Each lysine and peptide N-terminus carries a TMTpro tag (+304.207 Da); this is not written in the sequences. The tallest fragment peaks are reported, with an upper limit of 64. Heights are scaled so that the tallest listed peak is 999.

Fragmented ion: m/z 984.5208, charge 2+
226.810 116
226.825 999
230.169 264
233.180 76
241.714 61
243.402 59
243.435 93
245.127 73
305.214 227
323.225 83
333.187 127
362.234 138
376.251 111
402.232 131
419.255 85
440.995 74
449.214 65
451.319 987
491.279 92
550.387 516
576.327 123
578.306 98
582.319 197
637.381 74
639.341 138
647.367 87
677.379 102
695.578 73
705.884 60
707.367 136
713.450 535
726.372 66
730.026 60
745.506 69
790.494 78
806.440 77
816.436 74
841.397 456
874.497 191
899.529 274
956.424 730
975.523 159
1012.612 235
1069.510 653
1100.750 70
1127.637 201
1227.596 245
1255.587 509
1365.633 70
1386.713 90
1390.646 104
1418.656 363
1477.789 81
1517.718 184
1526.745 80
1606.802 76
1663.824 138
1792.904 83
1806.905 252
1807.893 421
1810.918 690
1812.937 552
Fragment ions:
y1 +K 451.319
y2 +V 550.387
y3 +Y 713.450
y4 +W 899.529
y5 +L 1012.612
y6 +D 1127.637
y9 +GSD 1386.713
y11 +GY 1606.802
b1 +G 362.234
b2 +G 419.255
b3 +Y 582.319
b4 +G 639.341
b5 +S 726.372
b6 +D 841.397
b7 +D 956.424
b8 +L 1069.510
b9 +W 1255.587
b10 +Y 1418.656
b11 +V 1517.718
a9 1227.596
a10 1390.646
int(WYV) 449.214
cleaved tag 305.214
Ranked matches: {"GGYGSDDLWYVK": "99%"}
Chemical formula: C79[13C]14H136N16[15N]4O26; Intensity explained: 53%; Backbone bonds with an ion: 11 of 11; Protein match: Lipoprotein (Bd2427, Q6MKG6); Location: 77-88; Protein's organism: Bdellovibrio bacteriovorus; Precursor neutral mass: 1967.027 Da

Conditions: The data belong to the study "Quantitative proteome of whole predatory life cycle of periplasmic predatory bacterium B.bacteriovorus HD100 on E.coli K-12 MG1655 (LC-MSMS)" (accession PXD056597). Sample species: Bdellovibrio bacteriovorus HD100. Sample conditions: strain: HD100 and K-12 MG1655; material: cell pellet; genotype: wild type; medium: Ca/HEPES buffer. Digestion: trypsin. The instrument in this experiment was Orbitrap Fusion Lumos.